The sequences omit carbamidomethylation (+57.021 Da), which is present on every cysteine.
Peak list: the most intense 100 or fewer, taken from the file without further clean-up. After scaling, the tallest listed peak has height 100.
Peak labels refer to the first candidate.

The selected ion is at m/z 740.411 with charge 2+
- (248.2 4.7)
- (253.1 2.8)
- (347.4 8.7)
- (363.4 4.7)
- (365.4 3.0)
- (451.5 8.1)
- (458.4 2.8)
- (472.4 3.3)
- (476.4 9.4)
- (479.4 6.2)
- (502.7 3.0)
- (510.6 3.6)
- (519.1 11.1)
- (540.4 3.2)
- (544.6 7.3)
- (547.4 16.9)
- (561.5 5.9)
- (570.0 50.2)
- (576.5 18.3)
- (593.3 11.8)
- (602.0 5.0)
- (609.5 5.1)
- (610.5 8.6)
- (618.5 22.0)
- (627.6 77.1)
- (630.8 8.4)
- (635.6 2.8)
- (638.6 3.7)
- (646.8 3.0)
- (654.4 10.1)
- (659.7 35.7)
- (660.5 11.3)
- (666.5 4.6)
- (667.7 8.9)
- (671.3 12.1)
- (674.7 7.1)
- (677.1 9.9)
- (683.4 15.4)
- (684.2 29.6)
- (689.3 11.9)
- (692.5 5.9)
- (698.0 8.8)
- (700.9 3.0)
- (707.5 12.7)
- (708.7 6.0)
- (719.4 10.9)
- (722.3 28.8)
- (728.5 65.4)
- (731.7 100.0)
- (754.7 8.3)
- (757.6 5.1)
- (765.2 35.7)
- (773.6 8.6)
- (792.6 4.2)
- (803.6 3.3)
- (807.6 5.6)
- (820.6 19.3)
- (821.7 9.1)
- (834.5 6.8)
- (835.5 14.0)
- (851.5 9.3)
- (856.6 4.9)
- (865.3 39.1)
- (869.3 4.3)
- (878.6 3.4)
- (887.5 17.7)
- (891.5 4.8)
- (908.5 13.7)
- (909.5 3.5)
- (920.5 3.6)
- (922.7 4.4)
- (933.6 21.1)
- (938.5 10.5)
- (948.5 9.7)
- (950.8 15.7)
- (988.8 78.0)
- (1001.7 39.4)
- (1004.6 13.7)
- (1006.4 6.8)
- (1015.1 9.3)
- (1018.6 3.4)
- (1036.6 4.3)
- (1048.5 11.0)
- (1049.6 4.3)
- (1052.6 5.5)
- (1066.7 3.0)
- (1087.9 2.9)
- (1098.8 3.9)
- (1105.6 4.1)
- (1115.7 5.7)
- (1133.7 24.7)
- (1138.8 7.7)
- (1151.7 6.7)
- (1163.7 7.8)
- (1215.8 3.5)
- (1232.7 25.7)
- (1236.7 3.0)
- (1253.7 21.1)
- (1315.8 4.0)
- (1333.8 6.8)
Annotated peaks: 248.2 y(2) | 347.4 y(3) | 476.4 y(4) | 479.4 b(4) | 547.4 y(5) | 570.0 y(10)++ | 593.3 b(5) | 618.5 y(11)-H2O++ | 627.6 y(11)++ | 667.7 b(12)++ | 684.2 y(12)++ | 689.3 b(6)-H2O | 707.5 b(6) | 708.7 b(6) iso1 | 731.7 precursor-H2O++ | 773.6 y(7) | 820.6 b(7) | 821.7 b(7) iso1 | 887.5 y(8) | 933.6 b(8) | 1001.7 y(9) | 1004.6 b(9) | 1115.7 b(10)-H2O | 1133.7 b(10) | 1138.8 y(10) | 1215.8 b(11)-NH3 | 1232.7 b(11) | 1236.7 y(11)-NH3 | 1253.7 y(11) | 1315.8 b(12)-H2O | 1333.8 b(12)
Likeliest peptide: ILDHNNIIAEVTK [very strong]
Modified residues: none | Chemical formula: C65H110N18O21 | Monoisotopic mass: 1478.8093 Da | Intensity explained: 46% | Bonds covered: 12 of 12 | Protein match: Cullin-3A (CUL3A, Q9ZVH4) | Neutral mass: 1478.807 Da | Order not fixed by the main ion series: none

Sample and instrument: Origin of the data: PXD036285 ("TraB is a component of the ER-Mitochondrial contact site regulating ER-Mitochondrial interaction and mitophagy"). The sample was obtained from Arabidopsis thaliana. The sample: material: cell suspension culture; strain: PSB-D. The protease used was trypsin. Data acquired on LTQ Orbitrap Velos. The fragment scans are low resolution (about ±0.5 m/z).